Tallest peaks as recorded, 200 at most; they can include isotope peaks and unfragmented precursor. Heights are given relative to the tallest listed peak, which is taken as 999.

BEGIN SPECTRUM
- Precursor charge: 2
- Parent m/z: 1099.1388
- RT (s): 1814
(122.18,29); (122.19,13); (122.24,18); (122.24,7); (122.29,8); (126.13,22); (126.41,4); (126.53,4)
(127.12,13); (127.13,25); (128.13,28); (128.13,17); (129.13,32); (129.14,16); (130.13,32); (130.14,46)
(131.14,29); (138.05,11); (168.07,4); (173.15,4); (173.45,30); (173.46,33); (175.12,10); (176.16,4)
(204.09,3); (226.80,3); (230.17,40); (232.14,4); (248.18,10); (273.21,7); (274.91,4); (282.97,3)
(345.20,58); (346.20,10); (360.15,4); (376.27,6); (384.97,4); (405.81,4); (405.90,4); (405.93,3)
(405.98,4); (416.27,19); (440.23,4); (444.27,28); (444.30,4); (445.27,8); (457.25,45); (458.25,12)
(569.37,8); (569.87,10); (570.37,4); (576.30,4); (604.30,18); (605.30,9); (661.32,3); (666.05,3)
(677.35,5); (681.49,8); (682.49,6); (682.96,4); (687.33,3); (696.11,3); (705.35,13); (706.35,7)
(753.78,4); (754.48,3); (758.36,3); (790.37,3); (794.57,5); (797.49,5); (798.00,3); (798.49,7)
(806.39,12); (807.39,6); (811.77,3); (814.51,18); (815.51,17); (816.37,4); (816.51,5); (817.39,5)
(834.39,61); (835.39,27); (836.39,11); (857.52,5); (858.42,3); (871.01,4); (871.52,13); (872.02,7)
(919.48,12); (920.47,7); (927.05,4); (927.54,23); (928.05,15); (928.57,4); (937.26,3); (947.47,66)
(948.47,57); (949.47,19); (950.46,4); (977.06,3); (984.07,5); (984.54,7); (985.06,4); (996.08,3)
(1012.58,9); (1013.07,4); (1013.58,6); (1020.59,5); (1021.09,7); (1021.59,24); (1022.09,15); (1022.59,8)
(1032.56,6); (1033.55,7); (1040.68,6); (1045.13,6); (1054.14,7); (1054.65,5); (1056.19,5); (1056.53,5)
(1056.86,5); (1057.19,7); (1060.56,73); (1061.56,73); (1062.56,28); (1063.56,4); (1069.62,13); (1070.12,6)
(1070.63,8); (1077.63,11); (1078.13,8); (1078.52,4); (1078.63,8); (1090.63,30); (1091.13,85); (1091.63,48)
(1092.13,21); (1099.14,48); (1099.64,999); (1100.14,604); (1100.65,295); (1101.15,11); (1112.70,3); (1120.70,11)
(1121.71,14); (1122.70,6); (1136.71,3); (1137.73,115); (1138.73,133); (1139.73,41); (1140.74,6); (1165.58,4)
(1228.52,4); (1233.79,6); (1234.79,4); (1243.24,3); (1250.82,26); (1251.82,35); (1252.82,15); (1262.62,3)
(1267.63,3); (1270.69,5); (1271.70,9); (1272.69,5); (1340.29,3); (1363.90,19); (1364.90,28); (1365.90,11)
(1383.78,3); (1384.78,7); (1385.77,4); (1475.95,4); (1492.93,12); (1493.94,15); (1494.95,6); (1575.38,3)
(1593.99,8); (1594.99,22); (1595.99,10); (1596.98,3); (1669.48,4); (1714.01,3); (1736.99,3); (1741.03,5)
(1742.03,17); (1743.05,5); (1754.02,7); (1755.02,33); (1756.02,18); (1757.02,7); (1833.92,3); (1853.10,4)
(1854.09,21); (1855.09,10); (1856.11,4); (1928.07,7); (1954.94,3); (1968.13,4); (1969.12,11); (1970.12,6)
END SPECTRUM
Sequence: (tmt)-DVC(cam)TELLPLIK(tmt)PQGR
Conf.: 99%
Calculated mass: 2196.2706 Da
Precursor mass error: -3.4 ppm
Backbone bonds with an ion: 13 of 14
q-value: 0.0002
Protein: Carbonyl reductase [NADPH] 1 (CBR1, P16152)
Position in protein: 120-134
Precursor neutral mass: 2196.263 Da
Residues the ladder does not order: P12-Q13
What each peak is: 175.12 is y1; 232.14 is y2; 457.25 is y4; 814.51 is y5; 1040.68 is y7; 1137.73 is y8; 569.37 is y8^2; 1250.82 is y9; 1363.90 is y10; 1492.93 is y11; 1593.99 is y12; 797.49 is y12^2; 1754.02 is y13; 1853.10 is y14; 927.05 is y14^2; 345.20 is b1; 444.27 is b2; 604.30 is b3; 705.35 is b4; 834.39 is b5; 947.47 is b6; 1060.56 is b7; 1270.69 is b9; 1383.78 is b10; 1741.03 is b11; 871.01 is b11^2; 440.23 is y4-NH3; 1120.70 is y8-NH3; 1233.79 is y9-NH3; 1736.99 is y13-NH3; 687.33 is b4-H2O; 816.37 is b5-H2O; 416.27 is a2; 576.30 is a3; 677.35 is a4; 806.39 is a5; 919.48 is a6; 1032.56 is a7; 1090.63 is parent-NH3^2; 1099.14 is parent^2; 681.49 is int PLIK(tmt); 230.17 is tag ion; 126.13 is reporter; 127.12 is reporter; 127.13 is reporter; 128.13 is reporter; 128.13 is reporter; 129.13 is reporter; 129.14 is reporter; 130.13 is reporter; 130.14 is reporter; 131.14 is reporter; 346.20 is b1 13C; 445.27 is b2 13C; 458.25 is y4 13C; 569.87 is y8^2 13C; 570.37 is y8^2 13C2; 605.30 is b3 13C; 682.49 is int PLIK(tmt) 13C; 706.35 is b4 13C; 807.39 is a5 13C; 815.51 is y5 13C; 835.39 is b5 13C; 836.39 is b5 13C2; 920.47 is a6 13C; 948.47 is b6 13C; 949.47 is b6 13C2; 1061.56 is b7 13C; 1062.56 is b7 13C2; 1063.56 is b7 13C3; 1121.71 is y8-NH3 13C; 1122.70 is y8-NH3 13C2; 1138.73 is y8 13C; 1139.73 is y8 13C2; 1140.74 is y8 13C3; 1234.79 is y9-NH3 13C; 1251.82 is y9 13C; 1252.82 is y9 13C2; 1364.90 is y10 13C; 1365.90 is y10 13C2; 1493.94 is y11 13C; 1494.95 is y11 13C2

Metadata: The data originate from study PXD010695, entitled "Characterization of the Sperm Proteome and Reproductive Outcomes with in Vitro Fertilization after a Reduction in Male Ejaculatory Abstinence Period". Sample organism: Homo sapiens. Experimental condition: material: sperm from semen; clinical group: normal. Cleavage enzyme: trypsin. The mass spectrometer used was Orbitrap Fusion, with HCD as the fragmentation method.